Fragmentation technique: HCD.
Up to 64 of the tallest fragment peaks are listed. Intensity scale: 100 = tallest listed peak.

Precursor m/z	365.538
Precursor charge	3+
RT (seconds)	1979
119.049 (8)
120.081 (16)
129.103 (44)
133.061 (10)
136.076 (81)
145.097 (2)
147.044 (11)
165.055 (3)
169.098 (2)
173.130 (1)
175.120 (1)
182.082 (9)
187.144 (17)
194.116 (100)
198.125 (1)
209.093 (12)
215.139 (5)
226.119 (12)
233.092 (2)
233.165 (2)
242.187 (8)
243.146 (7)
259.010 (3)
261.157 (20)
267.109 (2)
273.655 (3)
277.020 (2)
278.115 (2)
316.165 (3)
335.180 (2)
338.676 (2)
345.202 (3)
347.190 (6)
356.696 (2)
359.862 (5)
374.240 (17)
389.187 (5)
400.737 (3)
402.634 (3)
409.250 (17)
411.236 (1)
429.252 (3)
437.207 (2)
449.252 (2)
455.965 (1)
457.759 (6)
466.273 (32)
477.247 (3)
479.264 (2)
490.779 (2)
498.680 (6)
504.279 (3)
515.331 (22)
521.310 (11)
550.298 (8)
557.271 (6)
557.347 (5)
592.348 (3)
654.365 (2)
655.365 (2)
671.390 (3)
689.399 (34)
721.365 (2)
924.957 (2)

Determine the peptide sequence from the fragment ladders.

A neutral mass of 1093.592 Da follows from the precursor at m/z 365.538 with charge 3+.

y fragments, read from the C-terminus, starting with one water and one proton (19.018):
y1 133.061: +114.043 = N
y2 261.157: +128.096 = K
y3 374.240: +113.083 = L/I
y4 521.310: +147.070 = F
y5 592.348: +71.038 = A
y6 689.399: +97.051 = P
Mass difference, last y ion to MH+: 405.20 = a stretch that the mass alone does not identify

b-ion ladder, read starting at the N-terminus, from a single proton (1.007):
b2 278.115: +277.108 = a gap that fits N + Y (order open)
b? 721.365: +443.250 = a stretch that the mass alone does not identify
Going from the last b ion to the whole peptide (MH+ minus water): 355.22 = a stretch that the mass alone does not identify

The complement of y 689.399 lies 128.09 from b 278.115: K

Partial sequence: <277.108>KPAFLKN. L = Leu or Ile.

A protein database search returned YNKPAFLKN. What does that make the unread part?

Gap 277.108 -> YN (277.106)
The peptide's calculated mass is 1093.592 Da.

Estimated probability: 0.99
Interpreted peaks: 120.081 (imm(F)), 133.061 (y1), 136.076 (imm(Y)), 169.098 (internal PA), 242.187 (internal LK), 243.146 (y2-H2O), 261.157 (y2), 278.115 (b2), 316.165 (internal PAF), 345.202 (y6++), 359.862 (precursor-NH3+++), 374.240 (y3), 389.187 (b3-NH3), 400.737 (y7-NH3++), 409.250 (y7++), 411.236 (internal NKPA), 429.252 (internal PAFL), 457.759 (y8-NH3++), 466.273 (y8++), 504.279 (y4-NH3), 521.310 (y4), 557.271 (b5-NH3), 557.347 (internal PAFLK), 592.348 (y5), 689.399 (y6), 721.365 (b6)